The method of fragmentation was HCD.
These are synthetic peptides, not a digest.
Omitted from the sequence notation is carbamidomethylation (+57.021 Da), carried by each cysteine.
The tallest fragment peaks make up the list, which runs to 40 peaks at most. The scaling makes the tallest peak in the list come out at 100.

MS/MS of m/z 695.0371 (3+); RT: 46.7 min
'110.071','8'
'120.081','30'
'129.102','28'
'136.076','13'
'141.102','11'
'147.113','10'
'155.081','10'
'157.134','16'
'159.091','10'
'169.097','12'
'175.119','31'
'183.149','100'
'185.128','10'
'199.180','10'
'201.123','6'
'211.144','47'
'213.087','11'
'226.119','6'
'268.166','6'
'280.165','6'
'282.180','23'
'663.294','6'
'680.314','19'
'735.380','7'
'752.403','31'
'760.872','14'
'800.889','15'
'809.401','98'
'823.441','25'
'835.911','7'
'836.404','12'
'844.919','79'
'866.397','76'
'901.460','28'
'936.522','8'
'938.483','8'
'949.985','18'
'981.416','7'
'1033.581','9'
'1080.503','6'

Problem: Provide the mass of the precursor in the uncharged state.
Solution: 2082.089 Da. Working: subtract the proton mass 1.00728 from the m/z, then multiply by 3.

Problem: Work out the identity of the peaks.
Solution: 175.119 (y_1) | 680.314 (y_5) | 866.397 (y_6) | 981.416 (y_7) | 760.872 (y_12 2+) | 809.401 (y_13 2+) | 844.919 (y_14 2+) | 901.460 (y_15 2+) | 949.985 (y_16 2+) | 185.128 (b_2) | 282.180 (b_3) | 663.294 (y_5-NH3) | 800.889 (y_13-NH3 2+) | 835.911 (y_14-H2O 2+) | 836.404 (y_14-NH3 2+) | 157.134 (a_2) | 141.102 (internal AP-CO) | 155.081 (internal PG) | 169.097 (internal AP) | 183.149 (internal PI-CO) | 211.144 (internal PI) | 226.119 (internal APG) | 268.166 (internal PGI) | 120.081 (immonium F) | 159.091 (immonium W)

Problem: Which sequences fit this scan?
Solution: LAPIAPGINRVDWPCFTR - 99%